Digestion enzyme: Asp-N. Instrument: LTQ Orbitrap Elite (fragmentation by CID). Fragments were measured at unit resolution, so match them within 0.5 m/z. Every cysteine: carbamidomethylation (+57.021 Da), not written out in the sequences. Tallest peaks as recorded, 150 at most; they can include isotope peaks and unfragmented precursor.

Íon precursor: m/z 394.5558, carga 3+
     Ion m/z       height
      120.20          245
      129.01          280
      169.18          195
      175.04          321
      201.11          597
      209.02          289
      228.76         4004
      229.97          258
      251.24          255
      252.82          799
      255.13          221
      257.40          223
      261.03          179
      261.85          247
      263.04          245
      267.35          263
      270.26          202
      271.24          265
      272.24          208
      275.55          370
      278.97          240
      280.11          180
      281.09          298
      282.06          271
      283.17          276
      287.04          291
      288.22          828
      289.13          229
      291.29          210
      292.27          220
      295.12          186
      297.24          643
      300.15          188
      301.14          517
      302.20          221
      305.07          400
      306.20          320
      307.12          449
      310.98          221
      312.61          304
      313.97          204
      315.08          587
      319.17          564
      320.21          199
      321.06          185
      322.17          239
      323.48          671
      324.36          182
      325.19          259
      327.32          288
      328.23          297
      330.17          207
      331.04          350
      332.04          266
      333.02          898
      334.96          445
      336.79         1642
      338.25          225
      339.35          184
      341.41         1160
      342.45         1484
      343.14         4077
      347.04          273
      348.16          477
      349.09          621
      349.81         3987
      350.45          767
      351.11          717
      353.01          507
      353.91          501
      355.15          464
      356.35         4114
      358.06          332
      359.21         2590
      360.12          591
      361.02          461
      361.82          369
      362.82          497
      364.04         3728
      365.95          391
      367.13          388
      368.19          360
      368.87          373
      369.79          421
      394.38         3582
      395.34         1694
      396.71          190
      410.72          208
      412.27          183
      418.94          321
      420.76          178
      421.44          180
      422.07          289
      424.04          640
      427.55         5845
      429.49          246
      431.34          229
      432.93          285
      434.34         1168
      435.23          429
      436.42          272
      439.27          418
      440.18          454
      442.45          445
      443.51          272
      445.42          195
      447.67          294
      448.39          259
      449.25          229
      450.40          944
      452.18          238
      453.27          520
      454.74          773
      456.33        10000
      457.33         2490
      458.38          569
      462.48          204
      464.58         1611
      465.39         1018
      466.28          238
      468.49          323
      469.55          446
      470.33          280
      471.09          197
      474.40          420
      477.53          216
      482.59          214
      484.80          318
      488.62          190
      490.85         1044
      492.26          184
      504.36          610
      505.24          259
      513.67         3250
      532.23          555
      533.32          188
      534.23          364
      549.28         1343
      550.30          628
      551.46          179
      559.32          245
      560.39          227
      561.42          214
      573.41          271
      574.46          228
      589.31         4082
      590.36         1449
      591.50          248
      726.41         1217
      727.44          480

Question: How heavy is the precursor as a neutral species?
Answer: That works out to 1180.646 Da: (m/z − 1.00728) × 3.

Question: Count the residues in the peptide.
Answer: Residues: 10.

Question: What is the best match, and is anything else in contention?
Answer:
1. DRAVFHPALR 99%

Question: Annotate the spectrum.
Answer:
- y2, 288.22
- y3, 359.21
- y4, 456.33
- y4(2+), 228.76
- y9(3+), 356.35
- b3, 343.14
- b5, 589.31
- b6, 726.41
- b6(2+), 364.04
- b9(3+), 336.79
- y3 iso1, 360.12
- y4 iso1, 457.33
- b5 iso1, 590.36
- b6 iso1, 727.44

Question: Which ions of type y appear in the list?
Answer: y2, y3, y4 and y9.

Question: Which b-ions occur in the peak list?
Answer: b3, b5, b6 and b9.